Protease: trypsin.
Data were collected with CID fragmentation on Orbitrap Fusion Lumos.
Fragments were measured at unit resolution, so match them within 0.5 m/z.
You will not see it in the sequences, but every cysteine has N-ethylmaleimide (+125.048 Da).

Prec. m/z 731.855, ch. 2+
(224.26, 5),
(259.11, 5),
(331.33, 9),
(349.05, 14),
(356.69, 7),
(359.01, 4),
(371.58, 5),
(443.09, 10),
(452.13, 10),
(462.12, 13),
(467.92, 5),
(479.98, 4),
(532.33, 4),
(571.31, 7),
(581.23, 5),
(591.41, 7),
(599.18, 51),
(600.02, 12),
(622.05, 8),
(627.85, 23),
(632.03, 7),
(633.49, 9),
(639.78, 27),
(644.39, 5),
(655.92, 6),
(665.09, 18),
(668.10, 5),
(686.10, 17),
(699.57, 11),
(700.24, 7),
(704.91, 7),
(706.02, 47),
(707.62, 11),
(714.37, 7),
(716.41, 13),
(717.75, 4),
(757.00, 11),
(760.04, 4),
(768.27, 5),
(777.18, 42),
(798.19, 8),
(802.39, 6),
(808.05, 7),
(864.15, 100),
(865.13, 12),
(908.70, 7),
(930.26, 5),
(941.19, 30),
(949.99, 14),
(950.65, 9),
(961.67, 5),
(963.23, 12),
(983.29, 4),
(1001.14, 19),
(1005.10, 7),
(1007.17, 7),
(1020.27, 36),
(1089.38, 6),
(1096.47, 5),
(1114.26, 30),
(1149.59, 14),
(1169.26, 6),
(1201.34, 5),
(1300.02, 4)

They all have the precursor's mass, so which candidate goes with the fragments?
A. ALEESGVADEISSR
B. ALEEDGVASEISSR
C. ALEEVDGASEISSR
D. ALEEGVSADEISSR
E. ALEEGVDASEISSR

D, peptide ALEEGVSADEISSR. Match counts for b and y ions: 14 for A, 11 for B, 11 for C, 17 for D and 14 for E.

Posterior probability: 0.99
Peaks accounted for: 349.05: y3, 462.12: y4, 706.02: y6, 777.18: y7, 864.15: y8, 963.23: y9, 1020.27: y10, 1149.59: y11, 639.78: y12(2+), 443.09: b4, 599.18: b6, 686.10: b7, 757.00: b8, 1001.14: b10, 1114.26: b11, 1201.34: b12, 760.04: y7-NH3, 581.23: b6-H2O, 668.10: b7-H2O, 983.29: b10-H2O, 1096.47: b11-H2O, 600.02: b6 13C, 865.13: y8 13C